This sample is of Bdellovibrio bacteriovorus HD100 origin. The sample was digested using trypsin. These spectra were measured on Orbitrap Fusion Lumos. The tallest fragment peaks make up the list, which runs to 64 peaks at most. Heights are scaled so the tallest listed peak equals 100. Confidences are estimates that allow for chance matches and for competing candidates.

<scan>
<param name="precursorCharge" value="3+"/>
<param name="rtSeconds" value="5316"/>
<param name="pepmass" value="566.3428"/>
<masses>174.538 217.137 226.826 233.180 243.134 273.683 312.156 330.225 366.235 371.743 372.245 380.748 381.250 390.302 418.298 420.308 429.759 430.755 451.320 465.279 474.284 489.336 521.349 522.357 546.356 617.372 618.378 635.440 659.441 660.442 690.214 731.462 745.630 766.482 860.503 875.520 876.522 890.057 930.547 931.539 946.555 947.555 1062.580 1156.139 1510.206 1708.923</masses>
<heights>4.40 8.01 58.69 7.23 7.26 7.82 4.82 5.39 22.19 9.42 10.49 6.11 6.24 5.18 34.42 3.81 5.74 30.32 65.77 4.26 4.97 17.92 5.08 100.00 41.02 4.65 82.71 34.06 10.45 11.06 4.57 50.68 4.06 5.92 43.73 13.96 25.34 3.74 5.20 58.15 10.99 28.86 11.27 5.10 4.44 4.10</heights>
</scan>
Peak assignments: y_1 = 451.32, y_2 = 522.36, y_3 = 635.44, y_4 = 766.48, b_1 = 418.30, b_2 = 489.34, b_3 = 618.38, b_4 = 731.46, b_5 = 860.50, b_6 = 931.54, b_7 = 1062.58, a_1 = 390.30, internal EL = 243.13
Assignment: (+304.21)-IAELEAMIAK(+304.21)
Estimated probability: 0.99
Modifications: a TMTpro tag on the N-terminus and a TMTpro tag on K10; Theoretical neutral mass: 1696.0090 Da; Precursor mass error: -1.4 ppm; Bond coverage: 9 of 9; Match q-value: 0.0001; Protein's organism: Bdellovibrio bacteriovorus; Measured neutral mass: 1696.007 Da; Stretches of unproven order: none